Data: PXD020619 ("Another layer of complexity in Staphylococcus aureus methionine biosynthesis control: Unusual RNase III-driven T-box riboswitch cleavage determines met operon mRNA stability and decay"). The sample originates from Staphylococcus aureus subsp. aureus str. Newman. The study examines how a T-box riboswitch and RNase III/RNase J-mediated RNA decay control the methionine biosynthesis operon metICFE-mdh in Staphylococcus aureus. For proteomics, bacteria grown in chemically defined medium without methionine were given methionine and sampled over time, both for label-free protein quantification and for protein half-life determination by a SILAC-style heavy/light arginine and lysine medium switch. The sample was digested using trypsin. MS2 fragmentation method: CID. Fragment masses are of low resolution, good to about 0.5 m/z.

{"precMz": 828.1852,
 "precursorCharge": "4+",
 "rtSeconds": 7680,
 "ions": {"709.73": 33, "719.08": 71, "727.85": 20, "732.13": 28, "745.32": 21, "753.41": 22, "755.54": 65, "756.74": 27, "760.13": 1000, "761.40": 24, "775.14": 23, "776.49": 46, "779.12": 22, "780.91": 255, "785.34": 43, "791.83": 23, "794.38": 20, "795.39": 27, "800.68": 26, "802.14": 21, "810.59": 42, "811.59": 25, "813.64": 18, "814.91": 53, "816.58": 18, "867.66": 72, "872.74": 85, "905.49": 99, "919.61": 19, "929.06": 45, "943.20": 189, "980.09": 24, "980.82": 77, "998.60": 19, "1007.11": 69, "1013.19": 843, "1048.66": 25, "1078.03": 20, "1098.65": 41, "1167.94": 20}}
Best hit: DGTPIILLNDHYTLGSYPQIGTIASYHLTK[Label:13C(6)15N(2)]
Probability: 75%
Matched peaks: 1098.65 y10 | 872.74 y16^2 | 905.49 y24^3 | 943.20 y25^3 +I | 1013.19 y27^3 +PI